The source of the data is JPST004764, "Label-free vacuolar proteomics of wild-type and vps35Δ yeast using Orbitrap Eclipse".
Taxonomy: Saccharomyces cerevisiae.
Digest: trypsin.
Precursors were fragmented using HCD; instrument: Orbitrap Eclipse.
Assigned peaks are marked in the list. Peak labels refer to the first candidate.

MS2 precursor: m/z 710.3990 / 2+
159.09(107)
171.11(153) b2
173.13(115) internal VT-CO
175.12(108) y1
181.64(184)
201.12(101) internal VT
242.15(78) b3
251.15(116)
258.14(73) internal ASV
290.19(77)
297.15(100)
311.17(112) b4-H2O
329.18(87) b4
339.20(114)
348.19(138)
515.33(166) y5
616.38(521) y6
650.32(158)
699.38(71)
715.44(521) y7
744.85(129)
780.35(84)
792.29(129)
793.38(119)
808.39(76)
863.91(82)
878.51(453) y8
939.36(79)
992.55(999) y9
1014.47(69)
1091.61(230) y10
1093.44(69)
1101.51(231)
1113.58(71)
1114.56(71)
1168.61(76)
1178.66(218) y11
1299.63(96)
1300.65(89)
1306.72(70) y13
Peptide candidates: {"IGASVNYVTGVIAR": "very strong"}
Theoretical neutral mass: 1418.7882 Da | Matched intensity: 61% | Protein's organism: Saccharomyces cerevisiae | Observed mass: 1418.783 Da | Specificity: one end was not made by the enzyme | Residues whose order the peaks leave open: G10-A13